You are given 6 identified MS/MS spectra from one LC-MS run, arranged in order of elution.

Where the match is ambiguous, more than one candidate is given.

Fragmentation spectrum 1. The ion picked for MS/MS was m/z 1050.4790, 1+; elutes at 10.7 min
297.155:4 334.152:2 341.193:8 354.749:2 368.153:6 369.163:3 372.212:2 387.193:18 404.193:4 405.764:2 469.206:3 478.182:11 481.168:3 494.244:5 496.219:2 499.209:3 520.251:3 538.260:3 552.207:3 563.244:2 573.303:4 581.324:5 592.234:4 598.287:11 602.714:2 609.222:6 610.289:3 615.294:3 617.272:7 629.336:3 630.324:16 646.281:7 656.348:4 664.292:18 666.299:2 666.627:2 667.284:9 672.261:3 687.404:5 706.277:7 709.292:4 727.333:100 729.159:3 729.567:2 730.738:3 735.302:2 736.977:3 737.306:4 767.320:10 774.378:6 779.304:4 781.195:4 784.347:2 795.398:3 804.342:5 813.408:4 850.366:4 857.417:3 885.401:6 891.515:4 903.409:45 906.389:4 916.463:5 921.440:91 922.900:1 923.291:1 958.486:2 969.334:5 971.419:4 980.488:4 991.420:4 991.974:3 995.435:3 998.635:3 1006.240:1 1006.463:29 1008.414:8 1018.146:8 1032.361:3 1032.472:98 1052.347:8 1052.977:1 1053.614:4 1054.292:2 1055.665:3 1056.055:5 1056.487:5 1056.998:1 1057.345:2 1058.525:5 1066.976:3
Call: ETRPAGDGTF
Chance of being right: 0.99
Assignments: [(387.19, "b3"), (478.18, "y5-H2O"), (499.21, "internal PAGDGT"), (538.26, "b5-NH3"), (646.28, "y7-H2O"), (664.29, "y7"), (727.33, "b7"), (767.32, "b8-NH3"), (784.35, "b8"), (857.42, "a9"), (885.40, "b9"), (921.44, "y9"), (1032.47, "parent-H2O")]

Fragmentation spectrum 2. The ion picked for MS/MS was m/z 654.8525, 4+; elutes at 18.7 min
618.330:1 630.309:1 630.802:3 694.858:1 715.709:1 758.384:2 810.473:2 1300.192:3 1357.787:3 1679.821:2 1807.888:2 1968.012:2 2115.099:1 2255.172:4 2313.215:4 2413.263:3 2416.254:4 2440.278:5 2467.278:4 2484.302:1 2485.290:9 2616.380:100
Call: HRRDQKWHDKQYKKAHLGTAL
Chance of being right: 0.90
Assignments: [(630.31, "b9++"), (758.38, "b11++"), (810.47, "y8"), (1357.79, "y12"), (2313.22, "b18"), (2467.28, "b20-H2O"), (2485.29, "b20"), (2616.38, "parent")]

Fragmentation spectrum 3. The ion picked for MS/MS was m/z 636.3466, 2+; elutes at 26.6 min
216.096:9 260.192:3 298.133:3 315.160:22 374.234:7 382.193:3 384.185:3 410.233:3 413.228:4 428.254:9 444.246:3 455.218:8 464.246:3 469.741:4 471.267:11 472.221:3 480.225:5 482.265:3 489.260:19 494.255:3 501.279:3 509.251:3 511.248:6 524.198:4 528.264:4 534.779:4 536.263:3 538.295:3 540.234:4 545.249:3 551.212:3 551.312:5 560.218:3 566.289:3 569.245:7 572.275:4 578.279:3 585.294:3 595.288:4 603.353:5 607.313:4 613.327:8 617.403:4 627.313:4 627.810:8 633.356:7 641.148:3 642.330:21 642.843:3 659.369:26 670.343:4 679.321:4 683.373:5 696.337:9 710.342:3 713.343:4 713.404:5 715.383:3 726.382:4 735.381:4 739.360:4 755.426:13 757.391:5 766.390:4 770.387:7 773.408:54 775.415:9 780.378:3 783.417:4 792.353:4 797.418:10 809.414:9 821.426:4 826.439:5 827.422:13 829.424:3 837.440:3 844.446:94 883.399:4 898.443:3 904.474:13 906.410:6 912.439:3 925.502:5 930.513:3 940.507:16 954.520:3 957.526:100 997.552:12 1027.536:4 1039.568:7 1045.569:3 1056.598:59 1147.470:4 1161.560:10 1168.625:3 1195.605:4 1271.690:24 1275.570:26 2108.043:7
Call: SQVLANGLDNKL
Chance of being right: 0.99
Assignments: [(216.10, "b2"), (260.19, "y2"), (298.13, "b3-NH3"), (315.16, "b3"), (374.23, "y3"), (410.23, "b4-H2O"), (428.25, "b4"), (472.22, "y4-NH3"), (482.27, "b5-NH3"), (489.26, "y4"), (613.33, "b6"), (642.33, "y6-NH3"), (659.37, "y6"), (670.34, "b7"), (755.43, "a8"), (766.39, "b8-NH3"), (773.41, "y7"), (783.42, "b8"), (826.44, "y8-H2O"), (827.42, "y8-NH3"), (844.45, "y8"), (898.44, "b9"), (940.51, "y9-NH3"), (957.53, "y9"), (1039.57, "y10-NH3"), (1056.60, "y10"), (1271.69, "parent")]

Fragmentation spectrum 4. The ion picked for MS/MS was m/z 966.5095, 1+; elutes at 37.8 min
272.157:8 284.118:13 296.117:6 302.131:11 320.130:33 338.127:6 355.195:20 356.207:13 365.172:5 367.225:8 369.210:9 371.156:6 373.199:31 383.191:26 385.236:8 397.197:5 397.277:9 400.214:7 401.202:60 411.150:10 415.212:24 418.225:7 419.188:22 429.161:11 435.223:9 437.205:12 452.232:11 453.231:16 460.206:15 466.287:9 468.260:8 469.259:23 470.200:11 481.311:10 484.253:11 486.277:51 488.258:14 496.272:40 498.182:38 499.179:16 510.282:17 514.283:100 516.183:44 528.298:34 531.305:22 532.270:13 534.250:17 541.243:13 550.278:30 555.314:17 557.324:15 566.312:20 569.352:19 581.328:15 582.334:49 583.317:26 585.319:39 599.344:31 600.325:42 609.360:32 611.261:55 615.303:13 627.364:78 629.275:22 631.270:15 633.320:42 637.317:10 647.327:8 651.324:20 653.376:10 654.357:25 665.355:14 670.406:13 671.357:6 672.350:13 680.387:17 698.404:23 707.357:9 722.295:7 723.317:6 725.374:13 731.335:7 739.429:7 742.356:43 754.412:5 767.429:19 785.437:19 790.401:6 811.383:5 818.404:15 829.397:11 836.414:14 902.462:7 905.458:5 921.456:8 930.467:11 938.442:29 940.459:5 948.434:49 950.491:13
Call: ETAVLLASY
Chance of being right: 0.99
Assignments: [(272.16, "internal TAV"), (302.13, "b3"), (373.20, "a4"), (383.19, "b4-H2O"), (385.24, "internal TAVL"), (397.28, "internal AVLL"), (401.20, "b4"), (435.22, "y4-H2O"), (453.23, "y4"), (496.27, "b5-H2O"), (514.28, "b5"), (566.31, "y5"), (609.36, "b6-H2O"), (627.36, "b6"), (670.41, "a7"), (680.39, "b7-H2O"), (698.40, "b7"), (767.43, "b8-H2O"), (785.44, "b8")]

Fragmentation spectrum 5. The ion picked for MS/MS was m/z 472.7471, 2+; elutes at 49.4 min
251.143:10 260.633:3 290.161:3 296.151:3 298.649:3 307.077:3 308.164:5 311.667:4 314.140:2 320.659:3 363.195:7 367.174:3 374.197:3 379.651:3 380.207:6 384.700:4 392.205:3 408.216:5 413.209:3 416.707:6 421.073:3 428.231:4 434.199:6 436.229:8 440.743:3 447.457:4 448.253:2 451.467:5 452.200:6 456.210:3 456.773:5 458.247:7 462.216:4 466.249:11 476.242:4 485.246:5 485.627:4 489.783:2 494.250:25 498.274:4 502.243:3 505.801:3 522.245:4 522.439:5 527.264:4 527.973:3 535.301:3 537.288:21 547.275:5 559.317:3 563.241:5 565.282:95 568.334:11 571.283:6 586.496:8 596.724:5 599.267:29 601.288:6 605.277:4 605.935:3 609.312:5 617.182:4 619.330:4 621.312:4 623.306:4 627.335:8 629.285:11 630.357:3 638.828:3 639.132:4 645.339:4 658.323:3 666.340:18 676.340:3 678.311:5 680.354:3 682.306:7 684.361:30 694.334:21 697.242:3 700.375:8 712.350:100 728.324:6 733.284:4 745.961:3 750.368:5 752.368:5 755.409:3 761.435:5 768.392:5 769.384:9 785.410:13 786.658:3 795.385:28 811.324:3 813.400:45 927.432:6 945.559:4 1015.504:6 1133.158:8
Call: LHGWAFTL
Chance of being right: 0.98
Assignments: [(251.14, "b2"), (290.16, "b3-H2O"), (308.16, "b3"), (380.21, "y3"), (452.20, "internal HGWA"), (466.25, "a4"), (476.24, "b4-H2O"), (494.25, "b4"), (537.29, "a5"), (547.28, "b5-H2O"), (565.28, "b5"), (619.33, "y5-H2O"), (676.34, "y6-H2O"), (694.33, "y6"), (712.35, "b6"), (795.39, "b7-H2O"), (813.40, "b7")]

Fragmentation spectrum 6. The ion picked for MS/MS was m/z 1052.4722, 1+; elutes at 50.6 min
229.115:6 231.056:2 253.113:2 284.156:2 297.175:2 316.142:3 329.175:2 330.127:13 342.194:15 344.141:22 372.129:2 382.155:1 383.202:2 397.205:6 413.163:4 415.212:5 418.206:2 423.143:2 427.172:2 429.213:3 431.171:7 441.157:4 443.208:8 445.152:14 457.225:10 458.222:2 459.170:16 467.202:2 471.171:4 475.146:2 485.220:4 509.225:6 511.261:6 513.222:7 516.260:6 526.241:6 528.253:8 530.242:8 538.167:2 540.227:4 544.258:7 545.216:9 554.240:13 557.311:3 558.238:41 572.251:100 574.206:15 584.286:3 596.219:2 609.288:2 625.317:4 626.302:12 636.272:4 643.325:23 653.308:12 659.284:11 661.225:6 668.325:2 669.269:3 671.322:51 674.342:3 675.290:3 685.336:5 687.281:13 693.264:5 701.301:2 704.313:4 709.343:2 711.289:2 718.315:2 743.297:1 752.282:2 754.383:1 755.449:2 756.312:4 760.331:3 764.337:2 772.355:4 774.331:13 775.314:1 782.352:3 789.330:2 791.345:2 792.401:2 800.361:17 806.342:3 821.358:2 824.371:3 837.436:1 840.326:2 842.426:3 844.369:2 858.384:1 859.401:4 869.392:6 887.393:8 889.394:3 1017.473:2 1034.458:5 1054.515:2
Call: DIIDDVESF
Chance of being right: 0.99
Assignments: [(229.12, "b2"), (253.11, "y2"), (316.14, "internal VES"), (330.13, "internal DDV"), (342.19, "b3"), (344.14, "internal IDD"), (382.16, "y3"), (431.17, "internal DVES"), (443.21, "internal IDDV"), (457.23, "b4"), (458.22, "b4 M+1"), (459.17, "internal DDVE"), (544.26, "a5"), (554.24, "b5-H2O"), (572.25, "b5"), (643.33, "a6"), (653.31, "b6-H2O"), (671.32, "b6"), (693.26, "y6-H2O"), (711.29, "y6"), (772.36, "a7"), (782.35, "b7-H2O"), (800.36, "b7"), (806.34, "y7-H2O"), (824.37, "y7"), (859.40, "a8"), (869.39, "b8-H2O"), (887.39, "b8"), (1034.46, "parent-H2O")]

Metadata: Organism of origin: Homo sapiens. Pleural effusion cells lysed; HLA class I complexes immunoprecipitated with W6/32 on Protein A resin, eluted with 10% acetic acid, filtered through a 5 kDa cutoff; Evosep One Whisper 20 SPD, timsTOF Pro 2 DDA with iRT peptides. Recorded for this sample: material: pleural effusion cells; clinical group: epithelioid malignant pleural mesothelioma; extract: HLA class I peptides (W6/32 immunoprecipitation). Enzyme: none (no digestion step). Run on Bruker Daltonics timsTOF series.